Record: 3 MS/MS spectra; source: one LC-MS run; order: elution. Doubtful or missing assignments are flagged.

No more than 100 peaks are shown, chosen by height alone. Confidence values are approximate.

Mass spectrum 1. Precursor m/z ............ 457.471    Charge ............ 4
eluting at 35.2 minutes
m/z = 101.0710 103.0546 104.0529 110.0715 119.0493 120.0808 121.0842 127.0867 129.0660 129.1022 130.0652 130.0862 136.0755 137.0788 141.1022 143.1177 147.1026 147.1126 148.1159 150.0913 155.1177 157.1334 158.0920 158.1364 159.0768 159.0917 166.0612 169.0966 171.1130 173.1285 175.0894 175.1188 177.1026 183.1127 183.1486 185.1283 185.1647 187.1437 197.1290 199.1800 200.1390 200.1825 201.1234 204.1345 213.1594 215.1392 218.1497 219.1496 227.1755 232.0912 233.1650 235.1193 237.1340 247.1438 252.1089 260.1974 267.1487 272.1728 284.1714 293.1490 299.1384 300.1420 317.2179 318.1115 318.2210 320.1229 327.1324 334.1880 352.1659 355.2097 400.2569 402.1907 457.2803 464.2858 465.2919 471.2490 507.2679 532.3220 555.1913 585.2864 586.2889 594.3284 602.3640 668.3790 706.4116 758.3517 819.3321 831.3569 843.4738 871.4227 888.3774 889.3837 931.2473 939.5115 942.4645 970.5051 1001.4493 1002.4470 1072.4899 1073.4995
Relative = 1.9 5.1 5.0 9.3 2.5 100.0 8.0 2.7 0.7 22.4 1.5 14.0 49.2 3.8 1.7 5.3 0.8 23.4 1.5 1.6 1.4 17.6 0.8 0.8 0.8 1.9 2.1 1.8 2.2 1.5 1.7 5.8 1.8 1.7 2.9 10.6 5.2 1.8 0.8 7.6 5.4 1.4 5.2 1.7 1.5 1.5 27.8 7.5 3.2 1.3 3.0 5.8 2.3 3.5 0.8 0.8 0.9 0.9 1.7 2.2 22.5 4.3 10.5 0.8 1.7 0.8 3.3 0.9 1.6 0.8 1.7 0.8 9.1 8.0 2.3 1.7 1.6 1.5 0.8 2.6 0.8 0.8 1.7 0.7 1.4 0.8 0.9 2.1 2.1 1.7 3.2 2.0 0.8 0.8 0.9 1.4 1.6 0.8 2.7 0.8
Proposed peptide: YYPHVHNMDGFFVAK selected as M+2 (90%)
Modifications: none
Formula: C87H117N21O21S
Monoisotopic mass: 1823.8454 Da
Matched intensity: 71%
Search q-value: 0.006
Interpreted peaks:
- y1, 147.1126
- y2, 218.1497
- y3, 317.2179
- y4, 464.2858
- y6, 668.3790
- b2, 327.1324
- y1-H2O, 129.1022
- y1-NH3, 130.0862
- y2-H2O, 200.1390
- y2-NH3, 201.1234
- y5-NH3, 594.3284
- b14-NH3(2+), 831.3569
- a2, 299.1384
- internal VA-CO, 143.1177
- internal VA, 171.1130
- internal FV-CO, 219.1496
- internal PH, 235.1193
- internal HV, 237.1340
- internal FV, 247.1438
- internal HN, 252.1089
- internal DGF, 320.1229
- internal PHV, 334.1880
- internal GFF, 352.1659
- internal PHVH, 471.2490
- internal PHVHN, 585.2864
- Imm-M, 104.0529
- Imm-H, 110.0715
- Imm-F, 120.0808
- Imm-Y, 136.0755
- Imm-F isotope, 121.0842
- Imm-Y isotope, 137.0788
- y1 isotope, 148.1159
- a2 isotope, 300.1420
- y3 isotope, 318.2210
- y4 isotope, 465.2919
- internal PHVHN isotope, 586.2889

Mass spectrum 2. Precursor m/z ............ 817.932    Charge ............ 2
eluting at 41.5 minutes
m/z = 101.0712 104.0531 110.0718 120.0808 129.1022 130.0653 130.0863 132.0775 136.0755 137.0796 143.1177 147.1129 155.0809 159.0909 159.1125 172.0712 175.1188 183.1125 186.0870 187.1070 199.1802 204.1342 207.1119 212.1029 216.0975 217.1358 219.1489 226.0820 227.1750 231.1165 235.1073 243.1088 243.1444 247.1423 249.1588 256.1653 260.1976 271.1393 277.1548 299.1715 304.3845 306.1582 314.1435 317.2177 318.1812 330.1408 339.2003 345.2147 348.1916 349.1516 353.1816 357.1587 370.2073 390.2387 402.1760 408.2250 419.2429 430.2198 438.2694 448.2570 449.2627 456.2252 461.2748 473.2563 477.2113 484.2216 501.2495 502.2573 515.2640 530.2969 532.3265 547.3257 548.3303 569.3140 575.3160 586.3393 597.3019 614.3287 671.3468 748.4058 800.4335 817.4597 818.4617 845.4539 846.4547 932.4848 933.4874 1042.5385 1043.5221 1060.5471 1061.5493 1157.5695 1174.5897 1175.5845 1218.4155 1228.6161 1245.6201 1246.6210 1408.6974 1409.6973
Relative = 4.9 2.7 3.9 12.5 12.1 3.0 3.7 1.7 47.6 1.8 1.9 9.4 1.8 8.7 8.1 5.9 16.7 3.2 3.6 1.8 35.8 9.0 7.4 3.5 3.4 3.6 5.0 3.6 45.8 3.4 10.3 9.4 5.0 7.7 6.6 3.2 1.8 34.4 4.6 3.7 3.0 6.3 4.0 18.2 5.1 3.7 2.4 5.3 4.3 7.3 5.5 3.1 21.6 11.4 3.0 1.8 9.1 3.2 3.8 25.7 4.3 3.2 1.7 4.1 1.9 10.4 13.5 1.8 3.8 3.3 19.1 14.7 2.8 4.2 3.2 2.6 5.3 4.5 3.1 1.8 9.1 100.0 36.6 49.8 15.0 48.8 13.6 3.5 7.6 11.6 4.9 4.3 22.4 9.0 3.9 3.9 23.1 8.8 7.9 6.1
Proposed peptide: unassigned

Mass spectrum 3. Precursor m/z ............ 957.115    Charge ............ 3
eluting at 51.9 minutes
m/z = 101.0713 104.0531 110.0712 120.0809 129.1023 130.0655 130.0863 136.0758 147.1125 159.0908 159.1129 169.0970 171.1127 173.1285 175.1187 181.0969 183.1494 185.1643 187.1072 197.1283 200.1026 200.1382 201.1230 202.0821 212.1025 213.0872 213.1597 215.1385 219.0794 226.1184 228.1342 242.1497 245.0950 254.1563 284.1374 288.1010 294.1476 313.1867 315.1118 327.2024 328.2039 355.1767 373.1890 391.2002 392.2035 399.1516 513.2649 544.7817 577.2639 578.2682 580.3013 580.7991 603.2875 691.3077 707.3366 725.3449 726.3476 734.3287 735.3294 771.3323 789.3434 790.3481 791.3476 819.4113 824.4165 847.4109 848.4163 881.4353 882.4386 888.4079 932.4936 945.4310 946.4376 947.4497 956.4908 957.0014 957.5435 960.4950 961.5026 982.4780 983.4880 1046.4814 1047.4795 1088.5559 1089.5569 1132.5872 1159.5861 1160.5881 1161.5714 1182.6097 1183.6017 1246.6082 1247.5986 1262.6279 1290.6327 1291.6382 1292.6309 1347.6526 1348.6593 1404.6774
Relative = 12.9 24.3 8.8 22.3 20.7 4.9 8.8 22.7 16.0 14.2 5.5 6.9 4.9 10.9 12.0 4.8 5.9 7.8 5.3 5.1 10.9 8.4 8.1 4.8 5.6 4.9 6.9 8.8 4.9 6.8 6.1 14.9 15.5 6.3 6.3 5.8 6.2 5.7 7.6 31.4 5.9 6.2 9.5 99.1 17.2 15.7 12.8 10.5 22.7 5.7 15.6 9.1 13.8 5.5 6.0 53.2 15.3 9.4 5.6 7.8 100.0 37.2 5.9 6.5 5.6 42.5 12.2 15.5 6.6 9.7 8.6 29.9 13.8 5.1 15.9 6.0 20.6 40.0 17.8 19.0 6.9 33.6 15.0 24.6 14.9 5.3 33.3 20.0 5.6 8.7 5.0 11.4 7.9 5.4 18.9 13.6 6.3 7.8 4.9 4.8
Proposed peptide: RPAYDMLIQAMGGSMSITGVPDGEPM(+15.99)K selected as M+1 (95%)
Modifications: oxidation on M26
Formula: C121H198N32O40S4
Monoisotopic mass: 2867.3326 Da
Matched intensity: 81%
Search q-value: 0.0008
Interpreted peaks:
- y1, 147.1125
- y2, 294.1476
- y3, 391.2002
- y5, 577.2639
- y7, 789.3434
- y8, 888.4079
- y9, 945.4310
- y10, 1046.4814
- b5, 603.2875
- b6, 734.3287
- b7, 847.4109
- b8, 960.4950
- b9, 1088.5559
- b9(2+), 544.7817
- b10, 1159.5861
- b10(2+), 580.3013
- b11, 1290.6327
- b12, 1347.6526
- b13, 1404.6774
- y1-H2O, 129.1023
- y1-NH3, 130.0863
- y3-CH4SO, 327.2024
- y3-H2O, 373.1890
- y5-CH4SO, 513.2649
- y7-CH4SO, 725.3449
- y7-H2O, 771.3323
- y8-CH4SO, 824.4165
- y9-CH4SO, 881.4353
- y10-CH4SO, 982.4780
- a7, 819.4113
- a11, 1262.6279
- internal PA, 169.0970
- internal SI-CO, 173.1285
- internal VP, 197.1283
- internal QA, 200.1026
- internal SI, 201.1230
- internal GGS, 202.0821
- internal PD, 213.0872
- internal IT, 215.1385
- internal SM, 219.0794
- internal IQ, 242.1497
- internal PM(+15.99), 245.0950
- internal IQA, 313.1867
- internal PDGE, 399.1516
- internal PAYDML, 691.3077
- Imm-Q, 101.0713
- Imm-M, 104.0531
- Imm-Y, 136.0758
- y3-CH4SO isotope, 328.2039
- y3 isotope, 392.2035
- y5 isotope, 578.2682
- b10(2+) isotope, 580.7991
- y7-CH4SO isotope, 726.3476
- b6 isotope, 735.3294
- y7 isotope, 790.3481
- y7 2nd isotope, 791.3476
- b7 isotope, 848.4163
- y9-CH4SO isotope, 882.4386
- y9 isotope, 946.4376
- b8 isotope, 961.5026
- y10-CH4SO isotope, 983.4880
- y10 isotope, 1047.4795
- b9 isotope, 1089.5569
- b10 isotope, 1160.5881
- b11 isotope, 1291.6382
- b11 2nd isotope, 1292.6309
- b12 isotope, 1348.6593

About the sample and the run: Derived from Prorocentrum donghaiense. Sample details: material: cells (field phytoplankton); setting: coastal sea, dinoflagellate bloom area; extract: tryptic peptides, high-pH reversed-phase fraction. Digestion protease: trypsin. The mass spectrometer used was Q Exactive HF, with HCD as the fragmentation method.